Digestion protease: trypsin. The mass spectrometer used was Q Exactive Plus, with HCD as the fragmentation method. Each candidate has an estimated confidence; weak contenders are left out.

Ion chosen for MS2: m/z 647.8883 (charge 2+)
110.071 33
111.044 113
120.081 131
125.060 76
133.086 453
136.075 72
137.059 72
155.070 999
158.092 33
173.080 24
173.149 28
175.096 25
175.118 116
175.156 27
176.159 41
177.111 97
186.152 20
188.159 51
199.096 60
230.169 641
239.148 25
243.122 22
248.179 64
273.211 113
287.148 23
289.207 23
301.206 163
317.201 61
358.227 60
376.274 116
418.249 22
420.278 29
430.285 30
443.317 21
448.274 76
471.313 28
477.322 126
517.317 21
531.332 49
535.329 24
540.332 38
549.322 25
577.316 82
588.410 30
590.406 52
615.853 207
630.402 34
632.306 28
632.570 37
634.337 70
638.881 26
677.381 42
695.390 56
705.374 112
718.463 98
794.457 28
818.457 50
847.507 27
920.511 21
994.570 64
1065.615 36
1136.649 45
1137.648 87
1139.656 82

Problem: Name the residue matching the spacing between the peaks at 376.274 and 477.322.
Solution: The interval measures 101.048 and matches threonine (T), residue mass 101.048.

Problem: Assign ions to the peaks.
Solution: 376.27 (y1 +K(tmt)), 477.32 (y2 +T), 590.41 (y3 +I), 718.46 (y5 +GA), 847.51 (y6 +E), 994.57 (y7 +F), 301.21 (b1 +(tmt)-A), 448.27 (b2 +F), 577.32 (b3 +E), 634.34 (b4 +G), 705.37 (b5 +A), 818.46 (b6 +I), 273.21 (a1), 420.28 (a2), 549.32 (a3), 677.38 (a5), 638.88 (precursor-H2O^2), 120.08 (immonium F), 230.17 (cleaved tag)

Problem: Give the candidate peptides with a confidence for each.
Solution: (tmt)-AFEGAITK(tmt)
Match probability: 0.99